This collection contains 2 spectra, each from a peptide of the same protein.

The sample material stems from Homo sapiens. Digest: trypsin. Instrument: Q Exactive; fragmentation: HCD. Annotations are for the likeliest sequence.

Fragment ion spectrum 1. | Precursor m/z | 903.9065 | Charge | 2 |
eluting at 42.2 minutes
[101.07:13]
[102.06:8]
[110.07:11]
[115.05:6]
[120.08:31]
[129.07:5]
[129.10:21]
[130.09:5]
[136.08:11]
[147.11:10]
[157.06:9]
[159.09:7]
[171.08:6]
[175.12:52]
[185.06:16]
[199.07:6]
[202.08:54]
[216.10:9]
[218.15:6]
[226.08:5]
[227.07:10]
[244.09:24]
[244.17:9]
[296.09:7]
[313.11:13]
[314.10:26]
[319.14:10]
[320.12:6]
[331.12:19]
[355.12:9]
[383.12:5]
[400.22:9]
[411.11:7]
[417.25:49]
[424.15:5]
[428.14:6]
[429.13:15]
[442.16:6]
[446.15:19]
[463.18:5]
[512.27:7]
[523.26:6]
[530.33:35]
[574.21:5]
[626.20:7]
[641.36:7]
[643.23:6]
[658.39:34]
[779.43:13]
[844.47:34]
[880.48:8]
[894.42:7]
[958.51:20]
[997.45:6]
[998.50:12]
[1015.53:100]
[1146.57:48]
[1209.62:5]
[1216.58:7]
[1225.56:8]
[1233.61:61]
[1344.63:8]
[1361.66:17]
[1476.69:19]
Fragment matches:
y_1+: 175.12
y_2+: 417.25
y_3+: 530.33
y_4+: 658.39
y_5+: 844.47
y_6+: 958.51
y_7+: 1015.53
y_8+: 1146.57
y_9+: 1233.61
y_10+: 1361.66
y_11+: 1476.69
b_2+: 202.08
b_3+: 331.12
b_4+: 446.15
b_5+: 574.21
y_2-NH3+: 400.22
y_4-NH3+: 641.36
y_7-NH3+: 998.50
y_9-NH3+: 1216.58
y_10-NH3+: 1344.63
b_2-NH3+: 185.06
b_3-H2O+: 313.11
b_3-NH3+: 314.10
b_4-H2O+: 428.14
b_4-NH3+: 429.13
b_6-H2O+: 643.23
internal-QS: 216.10
internal-NE-H2O: 226.08
internal-NE: 244.09
Imm-Q: 101.07
Imm-E: 102.06
Imm-W: 159.09
Assignment: SNEDQSMGNWQIK[Glutaryl]R (confidence 90%)

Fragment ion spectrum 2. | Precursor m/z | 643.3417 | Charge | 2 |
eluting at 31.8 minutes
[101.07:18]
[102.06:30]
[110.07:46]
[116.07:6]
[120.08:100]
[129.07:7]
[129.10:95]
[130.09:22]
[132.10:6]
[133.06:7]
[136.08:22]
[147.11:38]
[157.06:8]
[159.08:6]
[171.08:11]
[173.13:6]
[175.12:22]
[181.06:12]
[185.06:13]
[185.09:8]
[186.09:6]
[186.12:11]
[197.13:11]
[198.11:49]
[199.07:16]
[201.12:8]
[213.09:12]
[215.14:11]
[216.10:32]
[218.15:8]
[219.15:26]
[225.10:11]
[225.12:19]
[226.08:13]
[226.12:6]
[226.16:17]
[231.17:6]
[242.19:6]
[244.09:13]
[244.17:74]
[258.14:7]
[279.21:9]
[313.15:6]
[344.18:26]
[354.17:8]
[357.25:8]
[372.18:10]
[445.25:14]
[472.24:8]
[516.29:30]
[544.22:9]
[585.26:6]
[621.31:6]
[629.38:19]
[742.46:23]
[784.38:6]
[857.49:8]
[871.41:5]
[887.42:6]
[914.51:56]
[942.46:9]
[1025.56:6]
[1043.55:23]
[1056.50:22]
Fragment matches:
y_1+: 175.12
y_4+: 445.25
y_5+: 516.29
y_6+: 629.38
y_7+: 742.46
y_8+: 857.49
y_9+: 914.51
y_10+: 1043.55
b_2+: 372.18
b_4+: 544.22
b_2-H2O+: 354.17
a_1+: 215.14
a_2+: 344.18
Imm-Q: 101.07
Imm-E: 102.06
Assignment: K[Glutaryl]EGDLIAAQAR (confidence 90%)

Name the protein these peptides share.
Prelamin-A/C (LMNA, P02545).

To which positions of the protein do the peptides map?
KEGDLIAAQAR (123-133), SNEDQSMGNWQIKR (458-471).

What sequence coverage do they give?
Residues covered: 25; residues in the protein: 664; coverage: 4%.